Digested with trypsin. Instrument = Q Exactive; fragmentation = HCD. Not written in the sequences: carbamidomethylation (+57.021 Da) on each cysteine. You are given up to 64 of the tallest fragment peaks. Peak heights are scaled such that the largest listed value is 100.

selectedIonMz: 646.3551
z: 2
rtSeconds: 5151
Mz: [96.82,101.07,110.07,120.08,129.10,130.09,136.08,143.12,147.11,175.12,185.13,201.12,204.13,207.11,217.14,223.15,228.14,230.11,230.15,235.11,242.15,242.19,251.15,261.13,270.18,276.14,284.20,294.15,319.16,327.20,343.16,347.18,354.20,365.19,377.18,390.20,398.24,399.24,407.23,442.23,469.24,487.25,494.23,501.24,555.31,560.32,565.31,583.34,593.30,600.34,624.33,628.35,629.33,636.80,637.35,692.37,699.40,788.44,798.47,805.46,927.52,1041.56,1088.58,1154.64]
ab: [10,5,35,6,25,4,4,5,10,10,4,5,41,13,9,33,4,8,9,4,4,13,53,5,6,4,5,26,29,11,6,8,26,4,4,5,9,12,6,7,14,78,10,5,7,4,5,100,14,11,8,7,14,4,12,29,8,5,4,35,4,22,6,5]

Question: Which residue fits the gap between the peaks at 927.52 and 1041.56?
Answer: The difference is 114.04, which corresponds to asparagine (N), residue mass 114.04.

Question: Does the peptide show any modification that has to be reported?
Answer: Yes, it carries deamidation on N10.

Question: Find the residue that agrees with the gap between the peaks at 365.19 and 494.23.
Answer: Measured gap 129.04 versus residue mass 129.04: a match to glutamate (E).

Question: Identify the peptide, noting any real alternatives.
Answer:
1) HLNEVVIPAN(deam)GK: 99%

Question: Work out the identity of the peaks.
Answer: 110.07 = Imm-H, 129.10 = y(1)-H2O, 130.09 = y(1)-NH3, 147.11 = y(1), 204.13 = y(2), 223.15 = a(2), 228.14 = internal-LN, 251.15 = b(2), 319.16 = y(3), 343.16 = internal-NEV, 347.18 = b(3)-H2O, 365.19 = b(3), 390.20 = y(4), 442.23 = internal-NEVV, 487.25 = y(5), 494.23 = b(4), 593.30 = b(5), 600.34 = y(6), 637.35 = parent-H2O(2+), 692.37 = b(6), 699.40 = y(7), 798.47 = y(8), 805.46 = b(7), 927.52 = y(9), 1041.56 = y(10), 1088.58 = b(10), 1154.64 = y(11)

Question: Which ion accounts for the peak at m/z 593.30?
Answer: It is b(5) at m/z 593.30: the first 5 residues (HLNEV), charge 1+.

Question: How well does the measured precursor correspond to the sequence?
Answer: Theory gives m/z 646.3539; the error is then +1.9 ppm.

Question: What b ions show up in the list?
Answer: b2, b3, b4, b5, b6, b7 and b10.

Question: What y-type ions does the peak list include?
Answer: y1, y2, y3, y4, y5, y6, y7, y8, y9, y10 and y11.